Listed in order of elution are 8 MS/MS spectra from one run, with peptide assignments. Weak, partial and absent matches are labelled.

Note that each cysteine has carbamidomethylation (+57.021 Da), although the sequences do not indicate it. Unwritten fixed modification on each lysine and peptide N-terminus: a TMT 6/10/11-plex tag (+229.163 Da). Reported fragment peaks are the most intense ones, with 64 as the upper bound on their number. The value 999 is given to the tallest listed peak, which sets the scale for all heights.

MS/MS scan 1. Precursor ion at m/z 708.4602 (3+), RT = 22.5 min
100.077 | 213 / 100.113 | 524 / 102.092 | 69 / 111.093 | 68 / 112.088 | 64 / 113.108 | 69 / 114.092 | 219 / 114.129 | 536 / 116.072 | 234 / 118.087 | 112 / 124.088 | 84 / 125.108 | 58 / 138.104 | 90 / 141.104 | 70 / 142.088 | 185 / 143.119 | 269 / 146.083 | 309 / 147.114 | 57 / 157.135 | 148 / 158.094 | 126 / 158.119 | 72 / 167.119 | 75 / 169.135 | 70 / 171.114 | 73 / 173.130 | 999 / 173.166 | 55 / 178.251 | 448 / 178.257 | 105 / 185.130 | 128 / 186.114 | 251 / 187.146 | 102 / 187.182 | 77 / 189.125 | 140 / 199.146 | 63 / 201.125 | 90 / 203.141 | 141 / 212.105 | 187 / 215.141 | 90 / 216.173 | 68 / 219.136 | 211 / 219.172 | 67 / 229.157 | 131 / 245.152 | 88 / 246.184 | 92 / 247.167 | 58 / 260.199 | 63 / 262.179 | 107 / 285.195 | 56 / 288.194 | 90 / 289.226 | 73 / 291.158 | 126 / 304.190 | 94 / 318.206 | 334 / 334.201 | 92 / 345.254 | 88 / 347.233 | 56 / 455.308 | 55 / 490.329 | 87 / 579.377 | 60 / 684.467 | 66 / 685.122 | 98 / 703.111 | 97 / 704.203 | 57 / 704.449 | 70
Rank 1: none found

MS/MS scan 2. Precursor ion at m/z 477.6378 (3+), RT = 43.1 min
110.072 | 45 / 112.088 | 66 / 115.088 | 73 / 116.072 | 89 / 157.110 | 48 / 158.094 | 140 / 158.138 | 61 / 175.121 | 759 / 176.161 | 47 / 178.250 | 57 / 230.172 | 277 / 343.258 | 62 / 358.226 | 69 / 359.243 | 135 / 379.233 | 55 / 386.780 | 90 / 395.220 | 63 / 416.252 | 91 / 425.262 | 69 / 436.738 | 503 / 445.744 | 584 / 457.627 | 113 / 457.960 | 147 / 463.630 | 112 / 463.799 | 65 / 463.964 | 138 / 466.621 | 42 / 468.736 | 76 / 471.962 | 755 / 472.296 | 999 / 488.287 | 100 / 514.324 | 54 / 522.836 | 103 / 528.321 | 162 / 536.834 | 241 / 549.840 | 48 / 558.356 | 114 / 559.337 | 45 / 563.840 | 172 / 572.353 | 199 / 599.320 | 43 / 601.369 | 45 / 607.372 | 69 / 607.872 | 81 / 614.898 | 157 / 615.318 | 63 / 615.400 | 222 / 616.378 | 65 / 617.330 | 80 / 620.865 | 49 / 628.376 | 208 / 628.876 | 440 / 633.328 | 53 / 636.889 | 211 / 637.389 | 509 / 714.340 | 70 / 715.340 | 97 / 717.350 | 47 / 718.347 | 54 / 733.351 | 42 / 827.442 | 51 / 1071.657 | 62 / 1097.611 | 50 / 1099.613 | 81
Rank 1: KAREEAIR
Posterior probability: 90%
Calculated mass: 1429.8771 Da; Share of listed intensity explained: 43%; Protein match: Polyribonucleotide nucleotidyltransferase (pnp, B8FR00)
Fragment assignments: 175.12 (y(1)), 359.24 (y(3)), 488.29 (y(4)), 617.33 (y(5)), 536.83 (b(5)^2), 572.35 (b(6)^2), 157.11 (y(1)-H2O), 158.09 (y(1)-NH3), 599.32 (y(5)-H2O), 827.44 (y(7)-NH3), 463.80 (b(4)-NH3^2), 528.32 (b(5)-NH3^2), 563.84 (b(6)-NH3^2), 471.96 (precursor-NH3^3), 112.09 (Imm-R-NH3), 230.17 (intact tag), 472.30 (precursor-NH3^3 13C)

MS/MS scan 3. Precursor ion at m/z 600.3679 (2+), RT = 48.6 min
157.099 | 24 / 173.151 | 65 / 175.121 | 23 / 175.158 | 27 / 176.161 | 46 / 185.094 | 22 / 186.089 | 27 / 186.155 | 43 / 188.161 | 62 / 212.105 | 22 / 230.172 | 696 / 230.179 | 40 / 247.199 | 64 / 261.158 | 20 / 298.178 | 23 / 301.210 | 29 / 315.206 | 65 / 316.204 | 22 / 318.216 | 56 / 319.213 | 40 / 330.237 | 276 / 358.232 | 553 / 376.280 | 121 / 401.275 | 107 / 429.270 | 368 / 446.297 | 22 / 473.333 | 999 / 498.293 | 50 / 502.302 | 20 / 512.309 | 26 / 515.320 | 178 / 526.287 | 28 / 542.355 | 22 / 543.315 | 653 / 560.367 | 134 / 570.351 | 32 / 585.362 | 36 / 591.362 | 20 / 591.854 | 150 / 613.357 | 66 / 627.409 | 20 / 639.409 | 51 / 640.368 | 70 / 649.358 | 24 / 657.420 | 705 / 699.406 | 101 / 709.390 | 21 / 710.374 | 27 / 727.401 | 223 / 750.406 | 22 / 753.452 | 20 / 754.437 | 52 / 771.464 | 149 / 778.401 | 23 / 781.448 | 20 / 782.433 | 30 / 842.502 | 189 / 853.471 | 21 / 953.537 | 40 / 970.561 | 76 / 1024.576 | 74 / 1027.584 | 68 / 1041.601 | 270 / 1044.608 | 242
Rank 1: QANPSPK
Posterior probability: 99%
Calculated mass: 1198.7076 Da; Share of listed intensity explained: 77%; Protein match: RNA binding S1 domain protein (Dhaf_0142, B8FZC7)
Fragment assignments: 376.28 (y(1)), 473.33 (y(2)), 560.37 (y(3)), 657.42 (y(4)), 771.46 (y(5)), 842.50 (y(6)), 358.23 (b(1)), 429.27 (b(2)), 543.32 (b(3)), 640.37 (b(4)), 727.40 (b(5)), 542.36 (y(3)-H2O), 639.41 (y(4)-H2O), 753.45 (y(5)-H2O), 754.44 (y(5)-NH3), 526.29 (b(3)-NH3), 709.39 (b(5)-H2O), 710.37 (b(5)-NH3), 330.24 (a(1)), 401.28 (a(2)), 515.32 (a(3)), 699.41 (a(5)), 591.36 (precursor-H2O^2), 591.85 (precursor-NH3^2), 157.10 (internal PS-CO), 185.09 (internal PS), 186.09 (internal AN), 212.11 (internal NP), 230.17 (intact tag)

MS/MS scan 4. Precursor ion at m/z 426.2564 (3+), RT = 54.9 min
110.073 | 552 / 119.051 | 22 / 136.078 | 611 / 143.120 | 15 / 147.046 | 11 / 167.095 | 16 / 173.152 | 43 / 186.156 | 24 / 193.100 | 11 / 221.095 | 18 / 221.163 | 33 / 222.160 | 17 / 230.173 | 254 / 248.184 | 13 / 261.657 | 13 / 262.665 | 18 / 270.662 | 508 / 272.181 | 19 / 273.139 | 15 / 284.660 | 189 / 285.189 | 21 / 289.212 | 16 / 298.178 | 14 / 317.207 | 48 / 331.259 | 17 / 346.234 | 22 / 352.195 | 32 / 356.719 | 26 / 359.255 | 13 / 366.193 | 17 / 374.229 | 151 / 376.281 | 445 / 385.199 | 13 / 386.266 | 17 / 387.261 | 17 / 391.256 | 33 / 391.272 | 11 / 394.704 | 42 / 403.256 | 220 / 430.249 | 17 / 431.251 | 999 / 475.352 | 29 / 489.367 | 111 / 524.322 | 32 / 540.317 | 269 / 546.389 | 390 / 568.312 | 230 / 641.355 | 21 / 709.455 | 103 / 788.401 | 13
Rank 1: SGGHYGIK
Posterior probability: 99%
Calculated mass: 1275.7341 Da; Share of listed intensity explained: 82%; Protein match: Stage IV sporulation protein A (Dhaf_3378, B8G2P6)
Fragment assignments: 376.28 (y(1)), 489.37 (y(2)), 546.39 (y(3)), 709.46 (y(4)), 317.21 (b(1)), 374.23 (b(2)), 431.25 (b(3)), 568.31 (b(4)), 284.66 (b(4)^2), 366.19 (b(5)^2), 788.40 (b(6)), 394.70 (b(6)^2), 359.26 (y(1)-NH3), 289.21 (a(1)), 346.23 (a(2)), 403.26 (a(3)), 540.32 (a(4)), 193.10 (internal YG-CO), 221.10 (internal YG), 110.07 (Imm-H), 136.08 (Imm-Y), 230.17 (intact tag)

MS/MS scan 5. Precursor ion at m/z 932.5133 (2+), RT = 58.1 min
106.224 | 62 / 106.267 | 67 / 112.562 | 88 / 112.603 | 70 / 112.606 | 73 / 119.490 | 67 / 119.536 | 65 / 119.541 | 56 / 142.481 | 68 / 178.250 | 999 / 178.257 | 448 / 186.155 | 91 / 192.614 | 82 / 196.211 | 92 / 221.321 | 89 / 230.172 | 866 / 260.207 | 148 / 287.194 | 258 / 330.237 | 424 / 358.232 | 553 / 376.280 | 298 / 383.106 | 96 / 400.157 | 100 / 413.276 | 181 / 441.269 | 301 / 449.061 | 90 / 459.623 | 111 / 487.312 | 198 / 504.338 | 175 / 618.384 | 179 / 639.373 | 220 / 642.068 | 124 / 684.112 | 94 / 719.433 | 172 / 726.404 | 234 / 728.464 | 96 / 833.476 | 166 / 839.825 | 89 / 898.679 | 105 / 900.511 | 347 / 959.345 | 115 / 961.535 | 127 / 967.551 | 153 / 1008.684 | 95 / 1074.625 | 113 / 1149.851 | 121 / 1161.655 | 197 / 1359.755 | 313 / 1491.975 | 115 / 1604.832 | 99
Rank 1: GAM(+15.99)PTSLQNTNQK
Posterior probability: 99%
Calculated mass: 1862.9926 Da; Share of listed intensity explained: 56%; Protein match: Transcriptional regulator, AraC family (Dhaf_0011, B8FXX5)
Fragment assignments: 376.28 (y(1)), 504.34 (y(2)), 618.38 (y(3)), 719.43 (y(4)), 833.48 (y(5)), 961.54 (y(6)), 1074.63 (y(7)), 1161.66 (y(8)), 1359.76 (y(10)), 287.19 (b(1)), 358.23 (b(2)), 487.31 (y(2)-NH3), 441.27 (b(3)-CH4SO), 639.37 (b(5)-CH4SO), 726.40 (b(6)-CH4SO), 967.55 (b(8)-CH4SO), 330.24 (a(2)), 900.51 (precursor-CH4SO^2), 230.17 (intact tag)

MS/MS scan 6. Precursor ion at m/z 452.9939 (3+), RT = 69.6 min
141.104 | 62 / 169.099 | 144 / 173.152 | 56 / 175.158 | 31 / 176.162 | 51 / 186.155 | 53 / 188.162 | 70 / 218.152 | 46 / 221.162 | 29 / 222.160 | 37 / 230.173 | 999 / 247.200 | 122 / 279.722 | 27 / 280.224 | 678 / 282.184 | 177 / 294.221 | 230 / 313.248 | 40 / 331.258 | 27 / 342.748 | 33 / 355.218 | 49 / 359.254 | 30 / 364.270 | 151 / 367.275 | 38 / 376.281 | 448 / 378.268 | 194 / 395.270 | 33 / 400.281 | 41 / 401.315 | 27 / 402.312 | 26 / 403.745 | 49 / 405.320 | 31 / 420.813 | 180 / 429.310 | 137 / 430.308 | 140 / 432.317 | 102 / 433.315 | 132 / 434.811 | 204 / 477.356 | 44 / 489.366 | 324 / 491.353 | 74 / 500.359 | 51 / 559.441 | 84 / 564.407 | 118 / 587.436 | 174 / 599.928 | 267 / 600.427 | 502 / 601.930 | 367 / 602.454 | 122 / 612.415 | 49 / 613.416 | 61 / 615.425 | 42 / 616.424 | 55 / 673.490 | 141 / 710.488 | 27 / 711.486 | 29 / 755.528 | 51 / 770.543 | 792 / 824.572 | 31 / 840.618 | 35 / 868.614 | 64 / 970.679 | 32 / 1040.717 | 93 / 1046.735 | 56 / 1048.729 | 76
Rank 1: unassigned

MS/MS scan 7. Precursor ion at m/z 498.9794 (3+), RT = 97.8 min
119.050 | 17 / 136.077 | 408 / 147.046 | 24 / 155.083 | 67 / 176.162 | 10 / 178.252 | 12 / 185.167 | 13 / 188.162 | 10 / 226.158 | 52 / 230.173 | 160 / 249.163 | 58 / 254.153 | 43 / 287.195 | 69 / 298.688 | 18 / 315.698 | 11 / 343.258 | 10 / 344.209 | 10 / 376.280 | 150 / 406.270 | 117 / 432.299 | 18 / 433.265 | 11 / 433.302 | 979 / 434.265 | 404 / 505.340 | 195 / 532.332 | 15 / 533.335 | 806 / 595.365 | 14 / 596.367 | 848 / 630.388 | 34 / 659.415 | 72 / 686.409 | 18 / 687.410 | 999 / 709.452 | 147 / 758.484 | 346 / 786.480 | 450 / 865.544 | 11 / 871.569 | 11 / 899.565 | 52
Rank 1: GFVPGVIYGK
Posterior probability: 99%
Calculated mass: 1493.9012 Da; Share of listed intensity explained: 95%; Protein match: Large ribosomal subunit protein bL25 (rplY, B8FW28)
Fragment assignments: 376.28 (y(1)), 433.30 (y(2)), 596.37 (y(3)), 298.69 (y(3)^2), 709.45 (y(4)), 865.54 (y(6)), 287.20 (b(1)), 434.27 (b(2)), 533.34 (b(3)), 630.39 (b(4)), 687.41 (b(5)), 786.48 (b(6)), 899.57 (b(7)), 406.27 (a(2)), 505.34 (a(3)), 659.42 (a(5)), 758.48 (a(6)), 871.57 (a(7)), 155.08 (internal PG), 254.15 (internal VPG), 136.08 (Imm-Y), 230.17 (intact tag)

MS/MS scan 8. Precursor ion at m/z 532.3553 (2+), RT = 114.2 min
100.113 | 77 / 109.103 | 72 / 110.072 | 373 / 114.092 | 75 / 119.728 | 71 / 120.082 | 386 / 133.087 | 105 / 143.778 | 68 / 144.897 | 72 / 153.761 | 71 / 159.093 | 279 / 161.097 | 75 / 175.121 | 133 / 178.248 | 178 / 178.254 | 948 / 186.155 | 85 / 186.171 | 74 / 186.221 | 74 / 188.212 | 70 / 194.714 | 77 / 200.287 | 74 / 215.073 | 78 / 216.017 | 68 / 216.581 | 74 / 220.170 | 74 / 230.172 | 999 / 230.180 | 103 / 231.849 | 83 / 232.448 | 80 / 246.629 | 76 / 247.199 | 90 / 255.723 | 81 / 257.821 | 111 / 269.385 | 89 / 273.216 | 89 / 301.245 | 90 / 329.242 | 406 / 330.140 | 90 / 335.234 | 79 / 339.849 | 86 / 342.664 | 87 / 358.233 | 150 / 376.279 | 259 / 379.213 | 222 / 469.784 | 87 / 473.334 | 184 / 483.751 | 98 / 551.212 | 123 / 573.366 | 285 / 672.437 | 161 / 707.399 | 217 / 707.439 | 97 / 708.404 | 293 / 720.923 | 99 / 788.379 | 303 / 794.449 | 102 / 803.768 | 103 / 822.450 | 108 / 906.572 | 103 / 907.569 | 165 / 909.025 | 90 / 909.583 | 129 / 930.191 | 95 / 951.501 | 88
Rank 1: no confident match

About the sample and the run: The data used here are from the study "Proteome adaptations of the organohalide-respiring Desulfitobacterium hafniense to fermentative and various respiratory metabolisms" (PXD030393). The analysed material came from Desulfitobacterium hafniense DCB-2. Sample conditions: strain: DCB-2; material: cells; extract: OFF-Gel peptide fraction; fraction: 12. Proteins were subjected to digestion with trypsin. MS2 spectra: HCD, acquired on Orbitrap Fusion Lumos.